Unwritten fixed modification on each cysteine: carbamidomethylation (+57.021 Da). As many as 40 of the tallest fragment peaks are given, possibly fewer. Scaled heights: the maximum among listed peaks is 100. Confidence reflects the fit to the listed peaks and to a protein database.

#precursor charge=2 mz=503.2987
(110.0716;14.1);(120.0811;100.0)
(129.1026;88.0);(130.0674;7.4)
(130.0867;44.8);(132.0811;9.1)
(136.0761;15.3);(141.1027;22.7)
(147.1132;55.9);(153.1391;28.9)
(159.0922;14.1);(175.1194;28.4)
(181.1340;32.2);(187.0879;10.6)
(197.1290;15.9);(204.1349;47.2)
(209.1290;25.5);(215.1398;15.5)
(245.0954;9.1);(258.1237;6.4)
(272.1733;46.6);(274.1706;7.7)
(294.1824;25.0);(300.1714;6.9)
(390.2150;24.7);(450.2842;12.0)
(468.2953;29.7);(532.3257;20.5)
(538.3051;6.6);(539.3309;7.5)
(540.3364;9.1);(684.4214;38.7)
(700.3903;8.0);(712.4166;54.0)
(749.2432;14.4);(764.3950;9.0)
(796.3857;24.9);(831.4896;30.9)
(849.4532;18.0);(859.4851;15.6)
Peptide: RPLTPFFK [fairly confident, 90%]
Mods: none | Molecular formula: C50H76N12O10 | Theoretical neutral mass: 1004.5807 Da | Precursor error: +2.1 ppm | Share of listed intensity explained: 51% | Precursor neutral mass: 1004.583 Da | Residues whose order the peaks leave open: R1-T4, P5-F6
What each peak is:
120.0811	F immonium
129.1026	y1-H2O
130.0867	y1-NH3
147.1132	y1
274.1706	b5-H2O^2
294.1824	y2
450.2842	b4-H2O
468.2953	b4
538.3051	y4
684.4214	a6
712.4166	b6
831.4896	a7
859.4851	b7

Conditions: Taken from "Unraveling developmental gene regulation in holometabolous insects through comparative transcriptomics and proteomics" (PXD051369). organism=Bombyx mori. Recorded for this sample: material: whole animal; time: pupa, day 3 post-pupation; stage: pupa. The proteins had been digested by trypsin. Fragment spectra were generated by HCD and measured on Orbitrap Exploris 480.